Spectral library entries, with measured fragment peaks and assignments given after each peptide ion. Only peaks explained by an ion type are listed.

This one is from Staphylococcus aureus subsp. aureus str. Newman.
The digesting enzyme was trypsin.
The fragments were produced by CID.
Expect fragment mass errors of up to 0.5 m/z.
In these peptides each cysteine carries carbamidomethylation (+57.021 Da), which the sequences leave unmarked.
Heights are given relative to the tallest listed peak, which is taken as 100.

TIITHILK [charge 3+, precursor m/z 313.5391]
<peaks>
m/z=187.1 intensity=24 label=a(2) or y(3)++
m/z=215.1 intensity=17 label=b(2) or b(4)++
m/z=353.8 intensity=3 label=y(6)-H2O++
m/z=362.8 intensity=100 label=y(6)++
m/z=419.3 intensity=6 label=y(7)++
</peaks>
ID confidence: 0.99

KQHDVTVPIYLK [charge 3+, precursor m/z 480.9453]
<peaks>
m/z=304.8 intensity=25 label=b(5)++
m/z=317.3 intensity=53 label=y(5)++
m/z=355.1 intensity=15 label=b(6)++
m/z=395.8 intensity=48 label=y(10)+++ or b(7)-H2O++
m/z=404.8 intensity=94 label=b(7)++
m/z=423.2 intensity=4 label=y(3)
m/z=509.3 intensity=10 label=b(4)
m/z=608.4 intensity=8 label=b(5)
m/z=633.4 intensity=100 label=y(5)
m/z=634.4 intensity=32 label=y(5) isotope
m/z=709.5 intensity=5 label=b(6)
m/z=732.5 intensity=8 label=y(6)
m/z=808.4 intensity=13 label=b(7)
m/z=809.5 intensity=4 label=b(7) isotope
m/z=833.6 intensity=19 label=y(7)
m/z=834.6 intensity=8 label=y(7) isotope
</peaks>
ID confidence: 0.99

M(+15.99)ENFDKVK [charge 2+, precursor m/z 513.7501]
<peaks>
m/z=246.2 intensity=11 label=y(2)
m/z=259.1 intensity=6 label=b(2)-H2O
m/z=277.2 intensity=9 label=b(2)
m/z=356.3 intensity=6 label=y(3)-H2O
m/z=374.2 intensity=36 label=b(3)-NH3 or y(3)
m/z=489.4 intensity=16 label=y(4)
m/z=490.4 intensity=5 label=y(4) isotope
m/z=504.8 intensity=100 label=precursor-H2O++
m/z=538.3 intensity=6 label=b(4)
m/z=618.4 intensity=6 label=y(5)-H2O
m/z=636.4 intensity=21 label=y(5)
m/z=637.4 intensity=4 label=y(5) isotope
m/z=653.2 intensity=30 label=b(5)
m/z=654.3 intensity=3 label=b(5) isotope
m/z=733.5 intensity=5 label=y(6)-NH3
m/z=750.5 intensity=43 label=y(6)
m/z=751.5 intensity=11 label=y(6) isotope
m/z=781.4 intensity=12 label=b(6)
m/z=879.5 intensity=7 label=y(7)
m/z=880.5 intensity=29 label=b(7)
m/z=881.4 intensity=11 label=b(7) isotope
</peaks>
ID confidence: 0.99

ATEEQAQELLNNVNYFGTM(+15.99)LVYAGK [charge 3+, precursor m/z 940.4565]
<peaks>
m/z=438.2 intensity=63 label=y(4)
m/z=650.4 intensity=14 label=y(6)
m/z=721.1 intensity=39 label=b(13)++
m/z=758.5 intensity=25 label=b(7)
m/z=797.6 intensity=29 label=y(7)
m/z=853.9 intensity=34 label=y(15)++
m/z=859.4 intensity=82 label=b(15)++
m/z=887.4 intensity=25 label=b(8)
m/z=910.7 intensity=54 label=y(16)++
m/z=955.6 intensity=53 label=y(9)
m/z=956.7 intensity=13 label=y(9) isotope
m/z=1000.6 intensity=33 label=b(9)
m/z=1031.8 intensity=24 label=y(18)++
m/z=1095.8 intensity=45 label=y(19)++
m/z=1102.8 intensity=67 label=y(10)
m/z=1103.7 intensity=26 label=y(10) isotope
m/z=1113.7 intensity=71 label=b(10)
m/z=1114.7 intensity=13 label=b(10) isotope
m/z=1142.2 intensity=13 label=b(20)++
m/z=1182.7 intensity=13 label=b(21)-H2O++
m/z=1192.0 intensity=100 label=b(21)++
m/z=1227.7 intensity=15 label=b(11)
m/z=1273.1 intensity=14 label=b(22)++
m/z=1309.1 intensity=38 label=b(23)++
m/z=1379.8 intensity=42 label=y(12)
m/z=1440.7 intensity=18 label=b(13)
m/z=1555.0 intensity=13 label=b(14)
</peaks>
ID confidence: 0.99